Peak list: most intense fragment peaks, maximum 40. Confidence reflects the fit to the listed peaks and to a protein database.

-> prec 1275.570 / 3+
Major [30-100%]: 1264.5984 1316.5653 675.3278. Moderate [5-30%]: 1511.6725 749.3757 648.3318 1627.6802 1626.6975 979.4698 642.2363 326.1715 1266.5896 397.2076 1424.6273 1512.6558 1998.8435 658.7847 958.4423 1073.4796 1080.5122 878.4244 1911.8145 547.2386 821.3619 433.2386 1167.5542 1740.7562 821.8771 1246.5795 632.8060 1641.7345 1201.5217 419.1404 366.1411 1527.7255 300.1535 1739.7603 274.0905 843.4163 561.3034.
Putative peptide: SEDSKKPADDQDPIDALSGDLDSC(+57.02)PSTTETSQNTAK picked at isotope +1
Chance of being right: 0.90
Molecular formula: C153H247N43O69S | Theoretical neutral mass: 3822.6861 Da | Explained intensity: 87% | Backbone bonds with an ion: 24 of 35 | Protein's organism: Homo sapiens
Peak identities: y4 = 433.24, y5 = 561.30, y6 = 648.33, y7 = 749.38, y8 = 878.42, y9 = 979.47, y10 = 1080.51, y11 = 1167.55, y12 = 1264.60, y12²⁺ = 632.81, y13 = 1424.63, y14 = 1511.67, y15 = 1626.70, y16 = 1739.76, y18 = 1911.81, y19 = 1998.84, b4 = 419.14, b5 = 547.24, b6 = 675.33, b8 = 843.42, b9 = 958.44, b10 = 1073.48, b11 = 1201.52, b12 = 1316.57, b12²⁺ = 658.78, b15 = 1641.73, b15²⁺ = 821.36, y12-H2O = 1246.58, internal IDA = 300.15, internal DPI = 326.17, internal PIDA = 397.21, internal PADDQD = 642.24, y16 isotope = 1740.76

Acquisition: Sampled organism(s): Homo sapiens. Recorded for this sample: material: lung tissue; clinical group: lung squamous cell carcinoma tumor; method: label-free LC-MS/MS, Q Exactive, basic reversed-phase fractionation; fraction: bRPLC fraction 12. Digested with trypsin. Precursors were fragmented using HCD.